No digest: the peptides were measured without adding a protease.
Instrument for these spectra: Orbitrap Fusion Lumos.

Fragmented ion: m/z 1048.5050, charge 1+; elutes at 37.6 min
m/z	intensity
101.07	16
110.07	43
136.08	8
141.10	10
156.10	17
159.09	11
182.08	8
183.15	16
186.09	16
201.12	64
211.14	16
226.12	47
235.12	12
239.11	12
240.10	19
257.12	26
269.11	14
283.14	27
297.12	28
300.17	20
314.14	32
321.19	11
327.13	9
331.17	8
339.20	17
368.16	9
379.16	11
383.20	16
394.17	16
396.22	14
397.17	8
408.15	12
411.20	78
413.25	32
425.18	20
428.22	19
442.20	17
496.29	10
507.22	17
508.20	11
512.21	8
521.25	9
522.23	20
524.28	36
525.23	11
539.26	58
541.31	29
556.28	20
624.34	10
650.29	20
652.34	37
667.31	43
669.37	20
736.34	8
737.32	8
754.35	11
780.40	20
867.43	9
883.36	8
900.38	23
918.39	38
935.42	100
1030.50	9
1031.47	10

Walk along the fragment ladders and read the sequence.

The precursor, m/z 1048.5050 with charge state 1+, has neutral mass 1047.498 Da.

Start at 19.018 (water plus a proton) and follow the y series from the C-terminus:
y1 182.08: +163.06 = Y
y2 269.11: +87.03 = S
y3 397.17: +128.06 = Q
y4 525.23: +128.06 = Q
y ion 935.42: +410.19 = a gap of unknown composition
Whole peptide (MH+) minus the last y ion: 113.09 = L/I

b series (read from the N-terminus; start 1.007, a proton):
b2 211.14: +210.13 = a gap that fits L/I + P (order open)
b3 339.20: +128.06 = Q
b4 396.22: +57.02 = G
b5 524.28: +128.06 = Q
b6 652.34: +128.06 = Q
b7 780.40: +128.06 = Q
b8 867.43: +87.03 = S
The last b ion falls 163.06 short of MH+ minus water, which corresponds to Y

Joining the ladders at b 211.14 and y 935.42: 97.05 = P

Assigned peptide IPQGQQQSY, theoretical mass 1047.499 Da. The mass differences alone cannot distinguish L from I.

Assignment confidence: 0.99
Peak identities: immonium Q at 101.07; immonium Y at 136.08; y1+ at 182.08; a2+ at 183.15; b2+ at 211.14; y2+ at 269.11; int. PQG at 283.14; int. QGQ at 314.14; b3+ at 339.20; y3-H2O+ at 379.16; b4+ at 396.22; y3+ at 397.17; int. PQGQ at 411.20; int. QGQQ at 442.20; a5+ at 496.29; y4-H2O+ at 507.22; y4-NH3+ at 508.20; b5+ at 524.28; y4+ at 525.23; int. PQGQQ at 539.26; a6+ at 624.34; b6+ at 652.34; int. PQGQQQ at 667.31; b7+ at 780.40; b8+ at 867.43; y8-NH3+ at 918.39; y8+ at 935.42; parent-H2O+ at 1030.50; parent-NH3+ at 1031.47